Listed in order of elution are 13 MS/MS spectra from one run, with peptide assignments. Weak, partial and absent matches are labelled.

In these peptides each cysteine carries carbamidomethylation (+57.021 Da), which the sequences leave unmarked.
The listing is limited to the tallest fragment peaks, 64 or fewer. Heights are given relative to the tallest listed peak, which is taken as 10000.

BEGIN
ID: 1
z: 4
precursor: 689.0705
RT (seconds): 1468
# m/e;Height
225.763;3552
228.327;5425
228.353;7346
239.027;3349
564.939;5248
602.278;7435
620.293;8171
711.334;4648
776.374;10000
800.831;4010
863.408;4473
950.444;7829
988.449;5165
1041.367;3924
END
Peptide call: [Acetyl]-AADKPADQGAEKHEGAGQSSGVTDQEK
P(correct): 60%
Could also be: something else 40%
Matched peaks: 620.293 y5; 776.374 y7; 863.408 y8; 950.444 y9; 711.334 b7; 602.278 y5-H2O

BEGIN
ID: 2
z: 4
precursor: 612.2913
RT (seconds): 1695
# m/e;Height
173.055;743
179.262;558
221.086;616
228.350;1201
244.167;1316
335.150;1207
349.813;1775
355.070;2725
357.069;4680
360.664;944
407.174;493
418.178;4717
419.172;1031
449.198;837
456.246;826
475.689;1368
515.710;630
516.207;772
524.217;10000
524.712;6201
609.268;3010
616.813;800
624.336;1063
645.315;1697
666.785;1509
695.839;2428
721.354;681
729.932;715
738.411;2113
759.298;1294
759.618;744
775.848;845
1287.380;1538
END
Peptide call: KEPTPATNGCTGDANGHPQAPTPK
P(correct): 90%
Could also be: none close
Chemical formula: C101H160N32O37S | Theoretical neutral mass: 2445.1343 Da | Precursor mass error: +0.7 ppm
Matched peaks: 244.167 y2; 738.411 y7; 616.813 y12++; 645.315 y13++; 695.839 y14++; 775.848 y15++; 456.246 b4; 624.336 b6

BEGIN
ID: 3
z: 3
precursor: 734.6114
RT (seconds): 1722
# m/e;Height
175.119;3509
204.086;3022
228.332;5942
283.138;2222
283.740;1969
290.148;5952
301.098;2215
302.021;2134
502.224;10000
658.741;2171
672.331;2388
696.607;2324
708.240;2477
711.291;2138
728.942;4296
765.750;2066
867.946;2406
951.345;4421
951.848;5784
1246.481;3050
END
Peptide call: DGKGDACDHDDDNDGIPDDR
P(correct): 90%
Could also be: none close
Chemical formula: C83H124N28O41S | Theoretical neutral mass: 2200.8199 Da | Precursor mass error: -3.4 ppm
Matched peaks: 175.119 y1; 290.148 y2; 502.224 y4; 672.331 y6; 1246.481 y11; 951.345 y17++; 708.240 b13++; 765.750 b14++; 283.138 b3-H2O; 728.942 p-NH3+++; 951.848 y17++ M+1

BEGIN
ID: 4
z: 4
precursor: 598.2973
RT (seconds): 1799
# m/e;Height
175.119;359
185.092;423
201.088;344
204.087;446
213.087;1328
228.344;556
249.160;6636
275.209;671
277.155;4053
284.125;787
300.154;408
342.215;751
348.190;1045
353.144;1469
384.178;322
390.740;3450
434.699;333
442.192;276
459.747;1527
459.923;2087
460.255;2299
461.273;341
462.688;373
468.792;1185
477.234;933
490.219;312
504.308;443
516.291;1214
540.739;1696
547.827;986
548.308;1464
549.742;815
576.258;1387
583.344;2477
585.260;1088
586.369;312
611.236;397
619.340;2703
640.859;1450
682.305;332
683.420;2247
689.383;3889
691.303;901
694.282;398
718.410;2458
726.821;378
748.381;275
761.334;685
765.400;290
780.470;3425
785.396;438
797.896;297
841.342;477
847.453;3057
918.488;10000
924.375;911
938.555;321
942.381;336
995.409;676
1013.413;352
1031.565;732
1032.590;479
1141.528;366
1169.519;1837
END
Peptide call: DHTEQTETAPDASAPPSVRPKR
P(correct): 90%
Could also be: none close
Chemical formula: C99H160N32O37 | Theoretical neutral mass: 2389.1622 Da | Precursor mass error: -0.9 ppm
Matched peaks: 175.119 y1; 468.792 y8++; 504.308 y9++; 547.827 y10++; 583.344 y11++; 640.859 y12++; 689.383 y13++; 459.923 y13+++; 611.236 b5; 841.342 b7; 942.381 b8; 1013.413 b9; 694.282 b6-H2O; 924.375 b8-H2O; 462.688 b8-H2O++; 995.409 b9-H2O; 460.255 y13+++ M+1
Probable second peptide in the scan: YLAEVASGEKK, charge 2, m/z 597.82; its peaks: 275.209 y2; 277.155 b2; 348.190 b3; 461.273 y4; 477.234 b4; 548.308 y5; 619.340 y6; 718.410 y7; 847.453 y8; 918.488 y9

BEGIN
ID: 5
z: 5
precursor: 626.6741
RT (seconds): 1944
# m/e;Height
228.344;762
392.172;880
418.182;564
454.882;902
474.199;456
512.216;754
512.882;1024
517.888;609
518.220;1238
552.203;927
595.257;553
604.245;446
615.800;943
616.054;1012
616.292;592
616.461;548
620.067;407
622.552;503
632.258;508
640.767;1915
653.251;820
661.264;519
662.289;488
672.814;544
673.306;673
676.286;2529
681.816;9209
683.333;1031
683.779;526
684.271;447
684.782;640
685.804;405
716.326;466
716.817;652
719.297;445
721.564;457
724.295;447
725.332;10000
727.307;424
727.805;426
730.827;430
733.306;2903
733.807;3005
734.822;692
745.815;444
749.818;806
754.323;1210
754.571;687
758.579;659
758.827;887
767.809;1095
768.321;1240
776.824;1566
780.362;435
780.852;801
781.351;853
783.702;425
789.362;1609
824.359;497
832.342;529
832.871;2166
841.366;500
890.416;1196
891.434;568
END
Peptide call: VNCDHGPRPSCANSQSPVRVEETCGCR
P(correct): 90%
Could also be: none close
Chemical formula: C121H197N45O45S4 | Theoretical neutral mass: 3128.3393 Da | Precursor mass error: -1.7 ppm
Matched peaks: 392.172 y3; 552.203 y4; 653.251 y5; 681.816 y11++; 454.882 y11+++; 725.332 y12++; 789.362 y13++; 832.871 y14++; 640.767 b11++; 676.286 b12++; 733.306 b13++; 776.824 b14++; 518.220 b14+++; 672.814 y11-H2O++; 673.306 y11-NH3++; 716.326 y12-H2O++; 716.817 y12-NH3++; 780.362 y13-H2O++; 780.852 y13-NH3++; 824.359 y14-NH3++; 632.258 b11-NH3++; 724.295 b13-H2O++; 832.342 b15-NH3++; 733.807 b13++ M+1; 781.351 y13-NH3++ M+1

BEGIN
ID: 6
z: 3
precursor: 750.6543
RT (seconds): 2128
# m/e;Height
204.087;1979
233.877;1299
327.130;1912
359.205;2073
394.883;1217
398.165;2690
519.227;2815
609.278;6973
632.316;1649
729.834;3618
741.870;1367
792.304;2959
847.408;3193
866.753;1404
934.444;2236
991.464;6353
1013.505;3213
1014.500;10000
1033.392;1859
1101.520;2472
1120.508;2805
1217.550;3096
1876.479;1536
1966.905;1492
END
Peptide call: ASGSGSCNAPGSPEGSSQLCSPR
P(correct): 90%
Could also be: none close
Chemical formula: C86H140N30O37S2 | Theoretical neutral mass: 2248.9437 Da | Precursor mass error: -1.2 ppm
Matched peaks: 359.205 y3; 519.227 y4; 632.316 y5; 847.408 y7; 934.444 y8; 991.464 y9; 1120.508 y10; 1217.550 y11; 609.278 y11++; 729.834 y14++; 792.304 b9; 1033.392 b12

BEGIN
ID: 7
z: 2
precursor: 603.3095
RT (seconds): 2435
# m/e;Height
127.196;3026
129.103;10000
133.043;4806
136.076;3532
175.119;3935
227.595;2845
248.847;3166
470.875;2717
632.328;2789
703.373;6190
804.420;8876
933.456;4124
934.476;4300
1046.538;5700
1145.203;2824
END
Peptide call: KGSETLKDGDR
P(correct): 90%
Could also be: none close
Chemical formula: C48H84N16O20 | Theoretical neutral mass: 1204.6048 Da | Precursor mass error: -0.3 ppm
Matched peaks: 175.119 y1; 703.373 y6; 804.420 y7; 933.456 y8

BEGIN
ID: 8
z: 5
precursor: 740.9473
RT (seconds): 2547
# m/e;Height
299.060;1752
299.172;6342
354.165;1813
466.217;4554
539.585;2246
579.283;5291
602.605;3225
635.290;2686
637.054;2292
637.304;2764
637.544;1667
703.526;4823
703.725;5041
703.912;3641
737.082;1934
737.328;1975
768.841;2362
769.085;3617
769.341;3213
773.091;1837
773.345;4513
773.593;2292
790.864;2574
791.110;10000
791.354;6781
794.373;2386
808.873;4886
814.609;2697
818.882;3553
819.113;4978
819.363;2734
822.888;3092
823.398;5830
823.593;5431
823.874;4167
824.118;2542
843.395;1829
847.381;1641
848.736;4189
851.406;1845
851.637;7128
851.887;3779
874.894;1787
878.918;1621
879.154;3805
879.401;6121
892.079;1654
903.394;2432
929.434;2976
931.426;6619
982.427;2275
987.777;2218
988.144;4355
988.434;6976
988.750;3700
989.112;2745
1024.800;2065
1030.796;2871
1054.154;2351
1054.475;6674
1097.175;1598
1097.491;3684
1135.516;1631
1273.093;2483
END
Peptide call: VAQLEAQCQEPCKDSVQIHDTTGKDCQEIANK
P(correct): 60%
Could also be: something else 40%
Matched peaks: 808.873 y14++; 539.585 y14+++; 929.434 y16++; 848.736 y22+++; 987.777 y25+++; 1054.154 y27+++; 1097.175 y28+++; 299.172 b3

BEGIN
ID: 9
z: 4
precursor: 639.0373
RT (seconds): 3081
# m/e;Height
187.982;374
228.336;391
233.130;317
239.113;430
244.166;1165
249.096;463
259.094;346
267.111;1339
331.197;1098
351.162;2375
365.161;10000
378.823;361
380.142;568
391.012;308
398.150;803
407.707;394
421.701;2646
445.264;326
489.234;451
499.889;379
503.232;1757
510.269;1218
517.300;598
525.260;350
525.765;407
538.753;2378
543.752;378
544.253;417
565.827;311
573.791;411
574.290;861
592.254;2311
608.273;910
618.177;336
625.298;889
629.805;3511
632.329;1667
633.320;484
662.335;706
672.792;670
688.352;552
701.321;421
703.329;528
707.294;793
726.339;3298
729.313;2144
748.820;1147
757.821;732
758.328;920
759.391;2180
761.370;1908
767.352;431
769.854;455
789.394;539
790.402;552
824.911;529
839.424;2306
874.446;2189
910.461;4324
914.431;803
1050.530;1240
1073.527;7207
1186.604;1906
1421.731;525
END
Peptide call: SKDHFGLEGDEESTM[Oxidation]LEDSVSPK
P(correct): 90%
Could also be: none close
Chemical formula: C106H165N27O44S | Theoretical neutral mass: 2552.1224 Da | Precursor mass error: -0.9 ppm
Matched peaks: 244.166 y2; 331.197 y3; 517.300 y5; 632.329 y6; 761.370 y7; 874.446 y8; 914.431 b8; 543.752 b10++; 608.273 b11++; 672.792 b12++; 707.294 b13-H2O++; 757.821 b14-H2O++; 758.328 b14-NH3++; 544.253 b10++ M+1
Probable second peptide in the scan: HEMPPHIYAITDTAYR, charge 3, m/z 638.98; its peaks: 267.111 b2; 398.150 b3; 510.269 y4; 592.254 b5; 625.298 y5; 729.313 b6; 839.424 y7; 910.461 y8; 1073.527 y9

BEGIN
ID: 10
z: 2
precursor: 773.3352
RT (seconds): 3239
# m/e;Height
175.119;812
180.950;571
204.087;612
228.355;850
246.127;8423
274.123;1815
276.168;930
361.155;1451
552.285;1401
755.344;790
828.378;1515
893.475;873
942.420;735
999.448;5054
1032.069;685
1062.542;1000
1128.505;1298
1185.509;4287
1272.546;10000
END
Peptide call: CLSGEGNFEFETR
P(correct): 99%
Could also be: none close
Chemical formula: C65H96N18O24S | Theoretical neutral mass: 1544.6566 Da | Precursor mass error: -0.5 ppm
Matched peaks: 175.119 y1; 276.168 y2; 552.285 y4; 828.378 y6; 942.420 y7; 999.448 y8; 1128.505 y9; 1185.509 y10; 1272.546 y11; 274.123 b2; 361.155 b3; 246.127 a2

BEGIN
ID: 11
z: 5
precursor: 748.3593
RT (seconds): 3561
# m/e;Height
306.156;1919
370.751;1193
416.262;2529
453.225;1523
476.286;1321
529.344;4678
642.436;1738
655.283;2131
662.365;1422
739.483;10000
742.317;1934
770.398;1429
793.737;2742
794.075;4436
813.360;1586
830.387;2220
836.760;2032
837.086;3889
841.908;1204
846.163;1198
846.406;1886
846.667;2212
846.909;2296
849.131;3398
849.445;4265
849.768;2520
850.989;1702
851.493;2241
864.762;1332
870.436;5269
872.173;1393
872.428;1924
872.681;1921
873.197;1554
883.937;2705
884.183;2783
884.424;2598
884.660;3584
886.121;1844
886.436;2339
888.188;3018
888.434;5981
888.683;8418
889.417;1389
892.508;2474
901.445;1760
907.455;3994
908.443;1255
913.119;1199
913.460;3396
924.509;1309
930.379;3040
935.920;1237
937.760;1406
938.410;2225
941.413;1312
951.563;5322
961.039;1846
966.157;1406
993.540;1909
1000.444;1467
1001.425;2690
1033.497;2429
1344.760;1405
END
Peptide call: GMPAHFSDSAQTEACYHM[Oxidation]LSRPQPAPDPLLLQR
P(correct): 90%
Could also be: none close
Chemical formula: C161H249N47O50S3 | Theoretical neutral mass: 3736.7549 Da | Precursor mass error: +1.4 ppm
Matched peaks: 416.262 y3; 529.344 y4; 642.436 y5; 739.483 y6; 951.563 y8; 476.286 y8++; 1344.760 y12; 850.989 y15++; 924.509 y16++; 662.365 y17+++; 793.737 y20+++; 836.760 y21+++; 870.436 y22+++; 913.119 y23+++; 930.379 b9; 1001.425 b10; 1000.444 b27+++; 892.508 y16-CH4SO++; 306.156 internal PAH; 453.225 internal PAHF; 655.283 internal PAHFSD; 794.075 y20+++ M+1; 851.493 y15++ M+1; 913.460 y23+++ M+1

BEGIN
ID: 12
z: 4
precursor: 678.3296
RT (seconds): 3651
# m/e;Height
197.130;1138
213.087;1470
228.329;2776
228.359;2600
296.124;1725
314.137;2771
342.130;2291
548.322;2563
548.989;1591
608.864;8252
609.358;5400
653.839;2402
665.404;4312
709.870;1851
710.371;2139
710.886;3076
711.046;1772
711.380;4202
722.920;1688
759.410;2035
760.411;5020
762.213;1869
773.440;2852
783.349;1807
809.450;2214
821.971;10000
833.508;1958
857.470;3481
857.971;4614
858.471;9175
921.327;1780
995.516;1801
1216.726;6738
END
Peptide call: SCGSSTPDEFPTDIPGTKGNFKLVR
P(correct): 90%
Could also be: none close
Chemical formula: C117H184N32O40S | Theoretical neutral mass: 2709.3068 Da | Precursor mass error: -6.5 ppm
Matched peaks: 833.508 y7; 1216.726 y11; 608.864 y11++; 665.404 y12++; 722.920 y13++; 773.440 y14++; 821.971 y15++; 548.322 y15+++; 711.046 y19+++; 921.327 b9; 296.124 internal TPD-H2O; 314.137 internal TPD; 342.130 internal PDE; 711.380 y19+++ M+1

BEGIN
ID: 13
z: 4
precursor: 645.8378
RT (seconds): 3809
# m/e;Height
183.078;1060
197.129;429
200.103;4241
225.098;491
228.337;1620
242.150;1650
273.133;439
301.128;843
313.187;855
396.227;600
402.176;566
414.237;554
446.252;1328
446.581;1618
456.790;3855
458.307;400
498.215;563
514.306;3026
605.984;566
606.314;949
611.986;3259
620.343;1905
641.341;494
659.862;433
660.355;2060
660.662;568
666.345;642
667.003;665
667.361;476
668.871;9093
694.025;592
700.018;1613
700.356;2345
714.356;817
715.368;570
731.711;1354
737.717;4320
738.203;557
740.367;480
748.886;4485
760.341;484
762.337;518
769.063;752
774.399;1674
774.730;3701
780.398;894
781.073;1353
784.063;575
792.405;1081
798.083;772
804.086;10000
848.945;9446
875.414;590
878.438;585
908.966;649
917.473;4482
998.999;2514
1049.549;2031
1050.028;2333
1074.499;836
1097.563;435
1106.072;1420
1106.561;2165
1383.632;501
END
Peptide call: AVAQLTYHSLCPPDDLANRGLLR
P(correct): 99%
Could also be: none close
Chemical formula: C112H182N34O34S | Theoretical neutral mass: 2579.3278 Da | Precursor mass error: -2.2 ppm
Matched peaks: 458.307 y4; 456.790 y8++; 514.306 y9++; 620.343 y11++; 668.871 y12++; 446.252 y12+++; 748.886 y13++; 848.945 y15++; 917.473 y16++; 611.986 y16+++; 998.999 y17++; 666.345 y17+++; 700.018 y18+++; 1106.072 y19++; 737.717 y19+++; 780.398 y20+++; 804.086 y21+++; 242.150 b3; 659.862 y12-H2O++; 660.355 y12-NH3++; 740.367 y13-NH3++; 908.966 y16-NH3++; 1097.563 y19-NH3++; 641.341 p-H2O++++; 200.103 internal AQ; 225.098 internal HS; 273.133 internal YH-CO; 301.128 internal YH; 313.187 internal AQL; 402.176 internal TYH; 414.237 internal AQLT; 498.215 internal HSLC; 700.356 y18+++ M+1

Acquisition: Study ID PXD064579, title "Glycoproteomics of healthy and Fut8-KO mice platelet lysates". Taxonomy: Mus musculus. The study checks by N-glycoproteomics whether knocking out Fut8, the enzyme that adds core fucose, removes core fucosylation from mouse platelet proteins. Platelet lysates from healthy wild-type mice (n = 3) and Fut8 knockout mice (n = 3) were compared. Digest: trypsin. Instrument used: Orbitrap Exploris 480. Fragmentation used: HCD.